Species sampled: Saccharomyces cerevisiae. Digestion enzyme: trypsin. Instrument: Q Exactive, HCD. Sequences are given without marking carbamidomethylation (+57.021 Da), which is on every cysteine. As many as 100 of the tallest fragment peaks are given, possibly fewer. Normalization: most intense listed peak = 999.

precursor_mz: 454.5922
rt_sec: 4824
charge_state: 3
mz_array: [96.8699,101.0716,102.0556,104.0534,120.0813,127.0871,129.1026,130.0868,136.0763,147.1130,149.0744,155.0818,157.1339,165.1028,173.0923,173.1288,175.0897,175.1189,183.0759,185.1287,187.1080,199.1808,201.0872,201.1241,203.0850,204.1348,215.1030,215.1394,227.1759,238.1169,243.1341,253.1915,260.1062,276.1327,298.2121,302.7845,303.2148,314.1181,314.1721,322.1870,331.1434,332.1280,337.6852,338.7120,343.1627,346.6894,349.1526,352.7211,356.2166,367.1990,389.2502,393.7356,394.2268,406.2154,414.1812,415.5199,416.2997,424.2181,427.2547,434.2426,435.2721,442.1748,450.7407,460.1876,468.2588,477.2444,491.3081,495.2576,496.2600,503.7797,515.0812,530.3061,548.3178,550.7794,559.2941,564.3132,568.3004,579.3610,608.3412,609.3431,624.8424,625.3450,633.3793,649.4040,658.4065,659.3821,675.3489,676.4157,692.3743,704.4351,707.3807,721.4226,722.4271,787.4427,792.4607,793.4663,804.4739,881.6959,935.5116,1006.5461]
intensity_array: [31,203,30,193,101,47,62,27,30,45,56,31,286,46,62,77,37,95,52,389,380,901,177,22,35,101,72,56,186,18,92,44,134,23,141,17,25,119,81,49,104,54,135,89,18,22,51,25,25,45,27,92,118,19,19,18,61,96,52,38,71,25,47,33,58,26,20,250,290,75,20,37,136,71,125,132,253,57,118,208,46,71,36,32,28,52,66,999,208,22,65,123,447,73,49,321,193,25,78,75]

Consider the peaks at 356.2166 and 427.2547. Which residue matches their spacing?
A gap of 71.0381 fits alanine (A), residue mass 71.0371.

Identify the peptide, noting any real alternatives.
LIEAMQPYLRK (0.99)

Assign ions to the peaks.
101.07 = imm Q; 102.06 = imm E; 104.05 = imm M; 129.10 = y1-H2O; 130.09 = y1-NH3; 136.08 = imm Y; 147.11 = y1; 199.18 = a2; 227.18 = b2; 303.21 = y2; 314.12 = int(EAM-H2O); 314.17 = int(IEA); 331.14 = int(AMQ); 332.13 = int(EAM); 338.71 = y5²⁺; 356.22 = b3; 394.23 = y6-NH3²⁺; 416.30 = y3; 427.25 = b4; 460.19 = int(EAMQ); 468.26 = y7²⁺; 503.78 = y8²⁺; 530.31 = int(PYLR); 559.29 = y9-H2O²⁺; 568.30 = y9²⁺; 579.36 = y4; 624.84 = y10²⁺; 625.35 = y10²⁺ isotope; 659.38 = y5-NH3; 676.42 = y5; 787.44 = y6-NH3; 804.47 = y6; 935.51 = y7; 1006.55 = y8